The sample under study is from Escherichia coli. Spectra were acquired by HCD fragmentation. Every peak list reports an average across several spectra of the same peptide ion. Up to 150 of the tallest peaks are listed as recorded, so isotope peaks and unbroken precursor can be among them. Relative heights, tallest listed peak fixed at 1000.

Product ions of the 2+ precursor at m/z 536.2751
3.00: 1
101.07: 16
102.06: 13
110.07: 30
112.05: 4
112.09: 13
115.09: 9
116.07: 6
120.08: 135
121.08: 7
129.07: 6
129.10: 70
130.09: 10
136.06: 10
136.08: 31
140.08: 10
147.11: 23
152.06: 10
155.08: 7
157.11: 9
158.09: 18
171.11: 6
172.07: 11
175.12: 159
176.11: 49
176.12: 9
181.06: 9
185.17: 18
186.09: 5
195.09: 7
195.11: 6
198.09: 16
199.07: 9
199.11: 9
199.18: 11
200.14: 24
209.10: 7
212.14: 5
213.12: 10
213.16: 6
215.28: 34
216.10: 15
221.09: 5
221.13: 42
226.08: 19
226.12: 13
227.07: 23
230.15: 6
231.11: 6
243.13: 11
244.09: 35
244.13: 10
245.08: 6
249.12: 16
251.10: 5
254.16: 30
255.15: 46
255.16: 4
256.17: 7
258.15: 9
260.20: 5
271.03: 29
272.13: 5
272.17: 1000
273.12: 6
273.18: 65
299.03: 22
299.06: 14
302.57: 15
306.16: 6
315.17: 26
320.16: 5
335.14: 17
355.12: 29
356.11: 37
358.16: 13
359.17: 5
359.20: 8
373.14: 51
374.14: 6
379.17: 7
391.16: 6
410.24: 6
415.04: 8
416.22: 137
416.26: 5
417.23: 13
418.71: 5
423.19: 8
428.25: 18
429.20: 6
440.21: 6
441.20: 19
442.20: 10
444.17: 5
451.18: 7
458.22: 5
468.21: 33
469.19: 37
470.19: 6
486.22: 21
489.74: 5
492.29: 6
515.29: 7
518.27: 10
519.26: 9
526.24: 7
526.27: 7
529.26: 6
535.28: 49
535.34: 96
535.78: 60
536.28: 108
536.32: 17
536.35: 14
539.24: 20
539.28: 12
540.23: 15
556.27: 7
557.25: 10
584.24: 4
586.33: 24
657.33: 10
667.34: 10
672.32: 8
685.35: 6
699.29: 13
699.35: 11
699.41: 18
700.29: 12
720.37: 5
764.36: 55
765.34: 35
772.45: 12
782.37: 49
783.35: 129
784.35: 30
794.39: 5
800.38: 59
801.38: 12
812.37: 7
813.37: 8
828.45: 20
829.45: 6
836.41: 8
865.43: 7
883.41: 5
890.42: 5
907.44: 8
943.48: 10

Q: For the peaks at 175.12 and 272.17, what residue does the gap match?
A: It works out to 97.05, which fits proline (P) (residue mass 97.05).

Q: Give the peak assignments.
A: 175.12 (y1), 272.17 (y2), 515.29 (y4), 586.33 (y5), 699.41 (y6), 828.45 (y7), 943.48 (y8), 244.09 (b2), 373.14 (b3), 486.22 (b4), 557.25 (b5), 685.35 (b6), 800.38 (b7), 157.11 (y1-H2O), 158.09 (y1-NH3), 254.16 (y2-H2O), 255.15 (y2-NH3), 226.08 (b2-H2O), 227.07 (b2-NH3), 355.12 (b3-H2O), 356.11 (b3-NH3), 468.21 (b4-H2O), 469.19 (b4-NH3), 539.24 (b5-H2O), 540.23 (b5-NH3), 667.34 (b6-H2O), 782.37 (b7-H2O), 783.35 (b7-NH3), 440.21 (b8-H2O++), 101.07 (a1), 216.10 (a2), 458.22 (a4), 529.26 (a5), 536.28 (prec++), 200.14 (int. AK), 243.13 (int. EL), 244.13 (int. KD), 245.08 (int. DE), 315.17 (int. AKD), 358.16 (int. DEL), 428.25 (int. LAKD), 429.20 (int. DELA), 102.06 (imm. E), 112.09 (imm. R-NH3), 176.12 (y1 M+1), 255.16 (y2-H2O M+1), 273.18 (y2 M+1), 359.17 (int. DEL M+1), 374.14 (b3 M+1), 470.19 (b4-NH3 M+1), 784.35 (b7-NH3 M+1), 801.38 (b7 M+1), 829.45 (y7 M+1)

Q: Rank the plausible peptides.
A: QDELAKDPR [almost certain]

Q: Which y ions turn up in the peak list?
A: y1, y2, y4, y5, y6, y7 and y8.

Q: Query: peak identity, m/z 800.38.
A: The signal at m/z 800.38 corresponds to b7, namely the first 7 residues (QDELAKD), charge 1+.

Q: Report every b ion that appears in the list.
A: b2, b3, b4, b5, b6 and b7.